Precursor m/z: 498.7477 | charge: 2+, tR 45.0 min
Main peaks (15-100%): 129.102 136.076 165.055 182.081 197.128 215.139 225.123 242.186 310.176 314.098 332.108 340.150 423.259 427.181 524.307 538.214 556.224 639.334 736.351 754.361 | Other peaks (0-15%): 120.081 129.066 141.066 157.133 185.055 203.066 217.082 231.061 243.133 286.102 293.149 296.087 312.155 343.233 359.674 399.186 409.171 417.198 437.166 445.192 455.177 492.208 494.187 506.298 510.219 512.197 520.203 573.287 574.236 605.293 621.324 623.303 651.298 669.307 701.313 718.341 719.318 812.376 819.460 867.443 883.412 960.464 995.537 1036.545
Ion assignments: imm(Y) (136.076) | y1 (182.081) | int. DD-CO (203.066) | a2 (215.139) | int. DT (217.082) | b2-H2O (225.123) | int. DD (231.061) | int. LK (242.186) | b2 (243.133) | y2-NH3 (293.149) | y2 (310.176) | int. DDT-H2O (314.098) | int. DDT (332.108) | b3-H2O (340.150) | int. TLK (343.233) | y3 (423.259) | int. LDDT (445.192) | b4-H2O (455.177) | y4-H2O (506.298) | y4 (524.307) | b5-H2O (556.224) | b5 (574.236) | y5-H2O (621.324) | y5 (639.334) | b6-H2O (669.307) | y6-H2O (736.351) | y6 (754.361) | y7 (867.443)
Sequences that fit:
1. ELDDTLKY (prob. 99%)
Modified residues: none; Chemical formula: C44H69N9O17; Theoretical neutral mass: 995.4811 Da; Cleavages seen: 7 of 7

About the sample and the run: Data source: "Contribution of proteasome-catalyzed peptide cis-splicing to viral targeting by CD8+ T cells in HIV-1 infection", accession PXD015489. Origin (species): Homo sapiens. Recorded for this sample: strain: C8166; material: T cell line cells; treatment: uninfected; extract: HLA class I-bound peptides (W6/32 immunoprecipitation). Note that the peptides were measured with no protease digestion. The instrument used was Orbitrap Fusion Lumos.